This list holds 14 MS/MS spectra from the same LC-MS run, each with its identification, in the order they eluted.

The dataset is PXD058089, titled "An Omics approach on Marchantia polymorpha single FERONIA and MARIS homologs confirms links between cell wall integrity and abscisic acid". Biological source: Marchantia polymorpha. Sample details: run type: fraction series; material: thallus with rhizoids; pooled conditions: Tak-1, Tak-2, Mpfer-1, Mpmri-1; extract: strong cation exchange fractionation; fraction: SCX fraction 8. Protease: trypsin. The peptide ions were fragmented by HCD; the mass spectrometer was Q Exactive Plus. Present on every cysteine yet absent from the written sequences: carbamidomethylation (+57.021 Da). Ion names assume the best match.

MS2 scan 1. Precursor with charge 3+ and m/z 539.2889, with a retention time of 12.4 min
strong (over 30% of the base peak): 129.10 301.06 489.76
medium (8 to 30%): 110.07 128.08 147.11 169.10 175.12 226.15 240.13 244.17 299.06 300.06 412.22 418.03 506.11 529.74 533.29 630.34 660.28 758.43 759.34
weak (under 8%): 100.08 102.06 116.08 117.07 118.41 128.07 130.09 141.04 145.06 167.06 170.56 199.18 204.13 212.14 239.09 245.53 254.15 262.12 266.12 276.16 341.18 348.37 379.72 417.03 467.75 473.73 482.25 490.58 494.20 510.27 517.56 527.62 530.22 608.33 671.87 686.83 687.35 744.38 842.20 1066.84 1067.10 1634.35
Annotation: 147.11 [y(1)], 244.17 [y(2)], 630.34 [y(5)], 758.43 [y(6)], 379.72 [y(6)^2+], 671.87 [y(11)^2+], 510.27 [y(13)^3+], 145.06 [b(2)], 660.28 [b(6)], 759.34 [b(7)], 129.10 [y(1)-H2O], 130.09 [y(1)-NH3], 226.15 [y(2)-H2O], 117.07 [a(2)], 533.29 [prec-H2O^3+], 102.06 [imm E]
Sequence: SGEKEEVVKEEKPK
Confidence: almost certain

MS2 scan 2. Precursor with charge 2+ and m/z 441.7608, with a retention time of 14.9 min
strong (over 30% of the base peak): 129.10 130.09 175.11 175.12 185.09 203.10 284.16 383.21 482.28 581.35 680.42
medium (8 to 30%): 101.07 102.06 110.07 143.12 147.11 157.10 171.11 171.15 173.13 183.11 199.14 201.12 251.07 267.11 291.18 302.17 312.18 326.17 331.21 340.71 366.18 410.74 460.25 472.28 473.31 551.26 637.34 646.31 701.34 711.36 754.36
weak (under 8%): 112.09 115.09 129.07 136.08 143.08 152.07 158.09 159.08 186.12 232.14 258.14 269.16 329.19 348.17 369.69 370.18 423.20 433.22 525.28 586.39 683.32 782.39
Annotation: 175.12 [y(1)], 312.18 [y(2)], 383.21 [y(3)], 482.28 [y(4)], 581.35 [y(5)], 291.18 [y(5)^2+], 680.42 [y(6)], 340.71 [y(6)^2+], 203.10 [b(2)], 302.17 [b(3)], 158.09 [y(1)-NH3], 185.09 [b(2)-H2O], 284.16 [b(3)-H2O], 175.11 [a(2)], 143.12 [internal VA-CO], 171.11 [internal VA], 171.15 [internal VV-CO], 173.13 [internal TV-CO], 183.11 [internal TV-H2O], 199.14 [internal VV], 201.12 [internal TV], 110.07 [imm H], 112.09 [imm R-NH3]
Sequence: TTVVVAHR
Confidence: almost certain

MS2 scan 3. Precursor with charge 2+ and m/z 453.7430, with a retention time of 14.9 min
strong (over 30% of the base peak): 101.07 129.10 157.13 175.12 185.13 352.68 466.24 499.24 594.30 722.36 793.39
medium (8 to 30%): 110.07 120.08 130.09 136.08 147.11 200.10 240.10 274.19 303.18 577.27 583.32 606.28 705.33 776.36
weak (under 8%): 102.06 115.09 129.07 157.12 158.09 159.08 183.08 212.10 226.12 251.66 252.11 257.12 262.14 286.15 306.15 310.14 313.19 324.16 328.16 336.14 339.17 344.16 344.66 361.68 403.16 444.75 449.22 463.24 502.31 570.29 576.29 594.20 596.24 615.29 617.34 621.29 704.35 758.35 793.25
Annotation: 175.12 [y(1)], 303.18 [y(2)], 466.24 [y(3)], 594.30 [y(4)], 722.36 [y(5)], 361.68 [y(5)^2+], 793.39 [y(6)], 185.13 [b(2)], 313.19 [b(3)], 158.09 [y(1)-NH3], 286.15 [y(2)-NH3], 449.22 [y(3)-NH3], 576.29 [y(4)-H2O], 577.27 [y(4)-NH3], 705.33 [y(5)-NH3], 776.36 [y(6)-NH3], 157.13 [a(2)], 200.10 [internal AQ], 257.12 [internal QQ], 328.16 [internal AQQ], 101.07 [imm Q], 136.08 [imm Y]
Sequence: IAQQYQR
Confidence: almost certain

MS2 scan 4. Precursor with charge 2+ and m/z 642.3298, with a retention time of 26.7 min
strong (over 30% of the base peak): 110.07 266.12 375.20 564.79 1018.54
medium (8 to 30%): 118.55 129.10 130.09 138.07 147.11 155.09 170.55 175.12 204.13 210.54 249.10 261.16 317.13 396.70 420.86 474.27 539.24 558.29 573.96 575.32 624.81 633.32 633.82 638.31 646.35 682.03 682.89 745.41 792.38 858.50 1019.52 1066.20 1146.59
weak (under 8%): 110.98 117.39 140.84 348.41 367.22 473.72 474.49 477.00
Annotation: 147.11 [y(1)], 204.13 [y(2)], 261.16 [y(3)], 375.20 [y(4)], 474.27 [y(5)], 575.32 [y(6)], 646.35 [y(7)], 745.41 [y(8)], 858.50 [y(9)], 1018.54 [y(10)], 1146.59 [y(11)], 266.12 [b(2)], 539.24 [b(4)], 638.31 [b(5)], 129.10 [y(1)-H2O], 130.09 [y(1)-NH3], 558.29 [y(6)-NH3], 564.79 [y(11)-H2O^2+], 249.10 [b(2)-NH3], 792.38 [b(7)-H2O], 396.70 [b(7)-H2O^2+], 633.32 [prec-H2O^2+], 633.82 [prec-NH3^2+], 110.07 [imm H]
Sequence: HQCIVATVNGGK
Confidence: almost certain

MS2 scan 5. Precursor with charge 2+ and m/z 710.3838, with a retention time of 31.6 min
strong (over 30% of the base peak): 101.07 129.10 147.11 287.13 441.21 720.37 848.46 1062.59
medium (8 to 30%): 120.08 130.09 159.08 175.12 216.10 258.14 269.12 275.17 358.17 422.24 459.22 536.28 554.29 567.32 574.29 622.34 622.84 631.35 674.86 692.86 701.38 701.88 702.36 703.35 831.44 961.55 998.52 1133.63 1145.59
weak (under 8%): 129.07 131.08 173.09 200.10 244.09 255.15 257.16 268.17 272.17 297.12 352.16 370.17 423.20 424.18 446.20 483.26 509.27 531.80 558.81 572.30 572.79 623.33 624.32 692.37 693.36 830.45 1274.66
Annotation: 147.11 [y(1)], 275.17 [y(2)], 422.24 [y(3)], 536.28 [y(4)], 720.37 [y(6)], 848.46 [y(7)], 961.55 [y(8)], 1062.59 [y(9)], 531.80 [y(9)^2+], 1133.63 [y(10)], 567.32 [y(10)^2+], 631.35 [y(11)^2+], 674.86 [y(12)^2+], 159.08 [b(2)], 287.13 [b(3)], 358.17 [b(4)], 459.22 [b(5)], 572.30 [b(6)], 998.52 [b(10)], 1145.59 [b(11)], 129.10 [y(1)-H2O], 130.09 [y(1)-NH3], 257.16 [y(2)-H2O], 258.14 [y(2)-NH3], 703.35 [y(6)-NH3], 830.45 [y(7)-H2O], 831.44 [y(7)-NH3], 558.81 [y(10)-NH3^2+], 622.34 [y(11)-H2O^2+], 622.84 [y(11)-NH3^2+], 269.12 [b(3)-H2O], 441.21 [b(5)-H2O], 554.29 [b(6)-H2O], 131.08 [a(2)], 701.38 [prec-H2O^2+], 701.88 [prec-NH3^2+], 173.09 [internal AT], 200.10 [internal QA], 216.10 [internal SQ], 446.20 [internal PSNF], 101.07 [imm Q], 120.08 [imm F]
Sequence: ASQATIKPSNFQK
Confidence: almost certain

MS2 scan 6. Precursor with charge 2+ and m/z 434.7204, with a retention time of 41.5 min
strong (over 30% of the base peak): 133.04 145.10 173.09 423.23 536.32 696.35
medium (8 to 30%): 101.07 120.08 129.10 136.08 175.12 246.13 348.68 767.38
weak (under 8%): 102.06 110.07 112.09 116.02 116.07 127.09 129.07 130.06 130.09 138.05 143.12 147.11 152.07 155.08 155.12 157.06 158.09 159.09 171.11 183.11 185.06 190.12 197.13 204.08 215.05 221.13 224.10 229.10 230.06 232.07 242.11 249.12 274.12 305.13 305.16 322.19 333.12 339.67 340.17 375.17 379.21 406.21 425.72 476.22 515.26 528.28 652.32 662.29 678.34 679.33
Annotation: 175.12 [y(1)], 322.19 [y(2)], 423.23 [y(3)], 536.32 [y(4)], 696.35 [y(5)], 348.68 [y(5)^2+], 767.38 [y(6)], 173.09 [b(2)], 333.12 [b(3)], 158.09 [y(1)-NH3], 305.16 [y(2)-NH3], 406.21 [y(3)-NH3], 678.34 [y(5)-H2O], 679.33 [y(5)-NH3], 339.67 [y(5)-H2O^2+], 340.17 [y(5)-NH3^2+], 155.08 [b(2)-H2O], 145.10 [a(2)], 305.13 [a(3)], 425.72 [prec-H2O^2+], 204.08 [internal AC-CO], 221.13 [internal TF-CO], 232.07 [internal AC], 246.13 [internal CI-CO], 249.12 [internal TF], 274.12 [internal CI], 375.17 [internal CIT], 112.09 [imm R-NH3], 120.08 [imm F], 133.04 [imm C(cam)]
Sequence: TACITFR
Confidence: almost certain

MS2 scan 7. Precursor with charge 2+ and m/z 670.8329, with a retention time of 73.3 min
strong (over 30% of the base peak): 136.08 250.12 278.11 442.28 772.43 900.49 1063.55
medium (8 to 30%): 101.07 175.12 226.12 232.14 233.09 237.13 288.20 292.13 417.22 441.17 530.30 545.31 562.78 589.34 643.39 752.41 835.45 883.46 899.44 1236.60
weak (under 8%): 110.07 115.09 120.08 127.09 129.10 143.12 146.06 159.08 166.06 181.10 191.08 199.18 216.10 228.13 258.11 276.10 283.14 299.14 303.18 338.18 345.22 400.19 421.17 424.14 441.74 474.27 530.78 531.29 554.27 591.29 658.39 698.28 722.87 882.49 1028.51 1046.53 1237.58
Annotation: 175.12 [y(1)], 303.18 [y(2)], 417.22 [y(3)], 530.30 [y(4)], 643.39 [y(5)], 772.43 [y(6)], 900.49 [y(7)], 1063.55 [y(8)], 278.11 [b(2)], 441.17 [b(3)], 698.28 [b(5)], 400.19 [y(3)-NH3], 883.46 [y(7)-NH3], 441.74 [y(7)-H2O^2+], 1046.53 [y(8)-NH3], 250.12 [a(2)], 228.13 [internal LN], 258.11 [internal QE], 292.13 [internal YQ], 421.17 [internal YQE], 101.07 [imm Q], 136.08 [imm Y]
Sequence: NYYQELLNQR
Confidence: almost certain
Probably co-isolated: TGGPQM[Oxidation]YFPLGR, charge 2, m/z 670.33; its peaks: 159.08 [b(2)], 216.10 [b(3)], 232.14 [y(2)], 345.22 [y(3)], 442.28 [y(4)], 589.34 [y(5)], 752.41 [y(6)], 899.44 [y(7)]

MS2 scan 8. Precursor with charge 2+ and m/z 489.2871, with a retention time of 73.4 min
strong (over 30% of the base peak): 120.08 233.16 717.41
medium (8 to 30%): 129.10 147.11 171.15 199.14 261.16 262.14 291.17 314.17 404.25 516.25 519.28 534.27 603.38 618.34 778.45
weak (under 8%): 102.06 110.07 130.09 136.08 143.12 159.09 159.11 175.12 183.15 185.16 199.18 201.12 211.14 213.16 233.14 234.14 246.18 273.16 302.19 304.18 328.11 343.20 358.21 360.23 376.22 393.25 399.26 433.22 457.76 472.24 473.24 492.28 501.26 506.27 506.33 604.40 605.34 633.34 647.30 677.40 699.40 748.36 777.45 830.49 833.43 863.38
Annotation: 147.11 [y(1)], 234.14 [y(2)], 291.17 [y(3)], 404.25 [y(4)], 519.28 [y(5)], 618.34 [y(6)], 717.41 [y(7)], 830.49 [y(8)], 261.16 [b(2)], 360.23 [b(3)], 129.10 [y(1)-H2O], 130.09 [y(1)-NH3], 273.16 [y(3)-H2O], 501.26 [y(5)-H2O], 699.40 [y(7)-H2O], 233.16 [a(2)], 171.15 [internal VV-CO], 185.16 [internal IV-CO], 199.14 [internal VV], 213.16 [internal IV], 314.17 [internal VVD], 120.08 [imm F]
Sequence: FIVVDIGSK
Confidence: almost certain

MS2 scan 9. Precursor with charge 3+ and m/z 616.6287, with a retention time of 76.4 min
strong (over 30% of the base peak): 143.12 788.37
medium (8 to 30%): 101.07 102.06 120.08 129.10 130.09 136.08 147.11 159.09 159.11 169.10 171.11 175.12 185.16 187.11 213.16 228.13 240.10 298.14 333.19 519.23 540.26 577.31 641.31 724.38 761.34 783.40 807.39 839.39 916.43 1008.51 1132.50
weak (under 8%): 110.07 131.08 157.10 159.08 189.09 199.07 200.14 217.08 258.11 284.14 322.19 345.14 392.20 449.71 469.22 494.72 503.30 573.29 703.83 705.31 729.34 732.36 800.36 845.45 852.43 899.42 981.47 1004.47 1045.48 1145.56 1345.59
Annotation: 147.11 [y(1)], 333.19 [y(2)], 503.30 [y(4)], 732.36 [y(6)], 845.45 [y(7)], 1008.51 [y(8)], 1145.56 [y(9)], 573.29 [y(9)^2+], 703.83 [y(11)^2+], 761.34 [y(12)^2+], 839.39 [y(14)^2+], 171.11 [b(2)], 228.13 [b(3)], 1345.59 [b(12)], 129.10 [y(1)-H2O], 130.09 [y(1)-NH3], 729.34 [y(12)-CH4SO^2+], 807.39 [y(14)-CH4SO^2+], 143.12 [a(2)], 200.14 [a(3)], 157.10 [internal GV], 110.07 [imm H], 136.08 [imm Y], 159.09 [imm W]
Sequence: GIGVDNM[Oxidation]HYLNDGLWK
Confidence: almost certain

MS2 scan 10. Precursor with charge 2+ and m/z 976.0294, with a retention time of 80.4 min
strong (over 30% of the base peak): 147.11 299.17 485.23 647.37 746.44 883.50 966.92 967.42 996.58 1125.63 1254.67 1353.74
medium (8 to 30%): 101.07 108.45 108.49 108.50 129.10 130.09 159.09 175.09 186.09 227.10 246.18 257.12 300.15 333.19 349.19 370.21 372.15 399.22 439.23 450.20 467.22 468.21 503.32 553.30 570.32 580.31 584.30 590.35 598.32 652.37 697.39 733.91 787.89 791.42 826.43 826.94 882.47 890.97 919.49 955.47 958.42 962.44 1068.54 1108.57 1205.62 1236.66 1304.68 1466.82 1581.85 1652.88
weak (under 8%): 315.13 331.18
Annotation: 147.11 [y(1)], 246.18 [y(2)], 503.32 [y(5)], 590.35 [y(6)], 647.37 [y(7)], 746.44 [y(8)], 883.50 [y(9)], 996.58 [y(10)], 1125.63 [y(11)], 1254.67 [y(12)], 1353.74 [y(13)], 1466.82 [y(14)], 733.91 [y(14)^2+], 1581.85 [y(15)], 791.42 [y(15)^2+], 1652.88 [y(16)], 826.94 [y(16)^2+], 890.97 [y(17)^2+], 919.49 [y(18)^2+], 299.17 [b(3)], 370.21 [b(4)], 485.23 [b(5)], 598.32 [b(6)], 697.39 [b(7)], 826.43 [b(8)], 955.47 [b(9)], 1205.62 [b(11)], 1304.68 [b(12)], 129.10 [y(1)-H2O], 130.09 [y(1)-NH3], 1236.66 [y(12)-H2O], 882.47 [y(17)-NH3^2+], 467.22 [b(5)-H2O], 468.21 [b(5)-NH3], 580.31 [b(6)-H2O], 787.89 [b(16)-H2O^2+], 570.32 [a(6)], 186.09 [internal GQ], 257.12 [internal GQA], 315.13 [internal QAD], 372.15 [internal GQAD], 399.22 [internal ADLV], 101.07 [imm Q]
Sequence: LGQADLVEEIHVGSGSIVK
Confidence: almost certain

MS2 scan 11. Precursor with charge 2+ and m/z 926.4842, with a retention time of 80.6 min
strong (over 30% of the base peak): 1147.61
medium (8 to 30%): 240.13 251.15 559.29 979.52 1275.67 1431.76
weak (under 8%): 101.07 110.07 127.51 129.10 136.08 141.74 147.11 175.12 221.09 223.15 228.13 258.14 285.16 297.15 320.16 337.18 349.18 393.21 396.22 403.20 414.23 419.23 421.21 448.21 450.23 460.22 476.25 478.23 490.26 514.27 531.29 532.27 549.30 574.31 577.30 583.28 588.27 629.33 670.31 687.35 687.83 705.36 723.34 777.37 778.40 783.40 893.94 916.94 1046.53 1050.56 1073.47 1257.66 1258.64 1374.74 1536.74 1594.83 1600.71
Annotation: 175.12 [y(1)], 349.18 [y(3)], 583.28 [y(5)], 670.31 [y(6)], 783.40 [y(7)], 979.52 [y(9)], 490.26 [y(9)^2+], 1050.56 [y(10)], 1147.61 [y(11)], 574.31 [y(11)^2+], 1275.67 [y(12)], 1374.74 [y(13)], 1431.76 [y(14)], 1594.83 [y(15)], 258.14 [b(3)], 421.21 [b(4)], 478.23 [b(5)], 577.30 [b(6)], 705.36 [b(7)], 1257.66 [y(12)-H2O], 1258.64 [y(12)-NH3], 629.33 [y(12)-H2O^2+], 240.13 [b(3)-H2O], 403.20 [b(4)-H2O], 460.22 [b(5)-H2O], 559.29 [b(6)-H2O], 687.35 [b(7)-H2O], 393.21 [a(4)], 450.23 [a(5)], 549.30 [a(6)], 221.09 [internal YG], 228.13 [internal VQ], 285.16 [internal GVQ], 297.15 [internal QPA], 320.16 [internal VYG], 396.22 [internal VQPA], 419.23 [internal VYGV], 101.07 [imm Q], 136.08 [imm Y]
Sequence: GTVYGVQPAPVISSFSSR
Confidence: almost certain

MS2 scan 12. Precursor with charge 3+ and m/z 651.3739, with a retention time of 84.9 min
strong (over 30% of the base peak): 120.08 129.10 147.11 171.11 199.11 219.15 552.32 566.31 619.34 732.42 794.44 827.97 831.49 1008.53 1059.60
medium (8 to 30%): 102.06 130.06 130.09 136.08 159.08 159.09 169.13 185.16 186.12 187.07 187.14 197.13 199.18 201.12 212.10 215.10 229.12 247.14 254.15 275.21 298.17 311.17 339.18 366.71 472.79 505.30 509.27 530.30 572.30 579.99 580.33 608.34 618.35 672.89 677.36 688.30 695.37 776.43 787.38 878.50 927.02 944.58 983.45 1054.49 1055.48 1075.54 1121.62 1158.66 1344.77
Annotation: 147.11 [y(1)], 275.21 [y(2)], 505.30 [y(4)], 619.34 [y(5)], 732.42 [y(6)], 366.71 [y(6)^2+], 831.49 [y(7)], 944.58 [y(8)], 472.79 [y(8)^2+], 1059.60 [y(9)], 530.30 [y(9)^2+], 1158.66 [y(10)], 1344.77 [y(12)], 672.89 [y(12)^2+], 827.97 [y(15)^2+], 552.32 [y(15)^3+], 878.50 [y(16)^2+], 927.02 [y(17)^2+], 618.35 [y(17)^3+], 197.13 [b(2)], 298.17 [b(3)], 509.27 [b(5)], 608.34 [b(6)], 695.37 [b(7)], 794.44 [b(8)], 1008.53 [b(10)], 1121.62 [b(11)], 129.10 [y(1)-H2O], 130.09 [y(1)-NH3], 677.36 [b(7)-H2O], 776.43 [b(8)-H2O], 169.13 [a(2)], 171.11 [internal PT-CO], 199.11 [internal PT], 201.12 [internal DL-CO], 212.10 [internal PN], 215.10 [internal VD], 229.12 [internal DL], 311.17 [internal PNV], 102.06 [imm E]
Sequence: VPTPNVSVVDLVINTEKK
Confidence: almost certain

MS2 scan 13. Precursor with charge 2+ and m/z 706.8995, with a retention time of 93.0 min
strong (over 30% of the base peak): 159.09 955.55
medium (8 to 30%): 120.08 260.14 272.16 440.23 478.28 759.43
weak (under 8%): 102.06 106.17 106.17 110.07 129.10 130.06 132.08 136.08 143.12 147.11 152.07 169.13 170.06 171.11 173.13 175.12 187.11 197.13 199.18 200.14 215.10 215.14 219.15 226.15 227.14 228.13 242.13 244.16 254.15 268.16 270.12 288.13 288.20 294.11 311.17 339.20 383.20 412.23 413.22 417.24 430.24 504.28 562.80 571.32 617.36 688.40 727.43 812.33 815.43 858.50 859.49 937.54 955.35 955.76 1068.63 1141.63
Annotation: 175.12 [y(1)], 288.20 [y(2)], 417.24 [y(3)], 504.28 [y(4)], 617.36 [y(5)], 688.40 [y(6)], 759.43 [y(7)], 858.50 [y(8)], 955.55 [y(9)], 478.28 [y(9)^2+], 1141.63 [y(10)], 571.32 [y(10)^2+], 171.11 [b(2)], 272.16 [b(3)], 937.54 [y(9)-H2O], 562.80 [y(10)-NH3^2+], 254.15 [b(3)-H2O], 440.23 [b(4)-H2O], 143.12 [a(2)], 244.16 [a(3)], 169.13 [internal PV-CO], 197.13 [internal PV], 215.14 [internal LT], 260.14 [internal TW-CO], 268.16 [internal PVA], 270.12 [internal TW-H2O], 288.13 [internal TW], 339.20 [internal PVAA], 383.20 [internal WPV], 102.06 [imm E], 159.09 [imm W]
Sequence: GLTWPVAALSELR
Confidence: almost certain

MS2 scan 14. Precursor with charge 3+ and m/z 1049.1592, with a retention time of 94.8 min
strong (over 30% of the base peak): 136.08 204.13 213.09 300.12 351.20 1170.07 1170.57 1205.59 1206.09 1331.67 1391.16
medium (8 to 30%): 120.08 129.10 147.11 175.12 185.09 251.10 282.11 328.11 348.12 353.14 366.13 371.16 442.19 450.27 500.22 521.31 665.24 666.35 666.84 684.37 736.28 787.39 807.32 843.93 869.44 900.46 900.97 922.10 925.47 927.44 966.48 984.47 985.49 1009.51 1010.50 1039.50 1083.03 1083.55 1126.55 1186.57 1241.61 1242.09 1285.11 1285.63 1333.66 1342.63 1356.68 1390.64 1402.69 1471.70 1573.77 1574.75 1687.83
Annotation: 147.11 [y(1)], 204.13 [y(2)], 351.20 [y(3)], 450.27 [y(4)], 521.31 [y(5)], 684.37 [y(6)], 869.44 [y(8)], 984.47 [y(9)], 1331.67 [y(12)], 666.35 [y(12)^2+], 1402.69 [y(13)], 1573.77 [y(15)], 787.39 [y(15)^2+], 843.93 [y(16)^2+], 900.46 [y(17)^2+], 1009.51 [y(19)^2+], 1083.03 [y(20)^2+], 1126.55 [y(21)^2+], 1170.07 [y(22)^2+], 1205.59 [y(23)^2+], 927.44 [y(27)^3+], 251.10 [b(2)], 366.13 [b(3)], 665.24 [b(6)], 736.28 [b(7)], 807.32 [b(8)], 129.10 [y(1)-H2O], 348.12 [b(3)-H2O], 185.09 [internal DP-CO], 213.09 [internal DP], 282.11 [internal SDP-H2O], 300.12 [internal SDP], 328.11 [internal DPD], 371.16 [internal PDSA], 442.19 [internal PDSAA], 120.08 [imm F], 136.08 [imm Y], 1170.57 [y(22)^2+ 13C], 1206.09 [y(23)^2+ 13C]
Sequence: YSDPDSAASSFSMLLGNAPHLDGQYAVFGK
Confidence: almost certain